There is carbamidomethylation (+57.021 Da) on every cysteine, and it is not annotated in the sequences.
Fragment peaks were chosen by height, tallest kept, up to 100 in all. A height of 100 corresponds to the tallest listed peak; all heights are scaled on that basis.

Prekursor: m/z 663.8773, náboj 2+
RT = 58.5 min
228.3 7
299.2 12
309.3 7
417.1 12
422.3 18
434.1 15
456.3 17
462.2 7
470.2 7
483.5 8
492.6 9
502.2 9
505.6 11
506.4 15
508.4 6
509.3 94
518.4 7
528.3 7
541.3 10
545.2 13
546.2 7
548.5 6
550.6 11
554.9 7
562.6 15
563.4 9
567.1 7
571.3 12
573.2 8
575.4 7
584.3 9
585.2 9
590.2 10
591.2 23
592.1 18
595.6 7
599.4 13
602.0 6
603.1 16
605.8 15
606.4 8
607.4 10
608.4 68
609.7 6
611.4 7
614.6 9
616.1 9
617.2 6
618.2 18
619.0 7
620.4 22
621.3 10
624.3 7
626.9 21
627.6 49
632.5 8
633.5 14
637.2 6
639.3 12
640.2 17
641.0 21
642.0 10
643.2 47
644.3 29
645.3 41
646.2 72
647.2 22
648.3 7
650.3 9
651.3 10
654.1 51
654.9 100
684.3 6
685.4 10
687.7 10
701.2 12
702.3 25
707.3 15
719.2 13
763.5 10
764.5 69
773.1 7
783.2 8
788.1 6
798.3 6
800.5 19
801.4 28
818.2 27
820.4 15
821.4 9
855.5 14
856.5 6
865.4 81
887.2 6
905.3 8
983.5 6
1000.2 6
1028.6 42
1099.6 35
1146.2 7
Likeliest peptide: LNAYTGVVSLQR[Label:13C(6)] 0.99
Mods: a heavy SILAC label on R12
Calculated mass: 1325.7399 Da
Precursor mass error: +0.1 ppm
Intensity explained: 39%
Cleavages seen: 9 of 11
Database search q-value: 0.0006
Source protein: Fibulin-2 (Fbln2, P37889)
Location: 1172-1183
Species: Mus musculus
Precursor neutral mass: 1325.740 Da
Peak annotations: b3+ = 299.2, y3+ = 422.3, a4+ = 434.1, b4+ = 462.2, y4+ = 509.3, b5-H2O+ = 545.2, y11++ = 607.4, y5+ = 608.4, b6+ = 620.4, b6+ isotope = 621.3, parent-H2O++ = 654.9, b7-NH3+ = 702.3, y6+ = 707.3, y7+ = 764.5, b8-H2O+ = 800.5, b8-NH3+ = 801.4, y8+ = 865.4, y9+ = 1028.6, y10+ = 1099.6

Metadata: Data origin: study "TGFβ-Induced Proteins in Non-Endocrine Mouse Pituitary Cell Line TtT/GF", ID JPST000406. This sample is of Mus musculus origin. Conditions of this sample: strain: TtT/GF; material: cultured cells; silac mix: vehicle (light) and TGFβ (heavy); fraction: fraction 21. Proteins were cut into peptides with trypsin. The instrument used was LTQ Orbitrap. The fragment scans are low resolution (about ±0.5 m/z).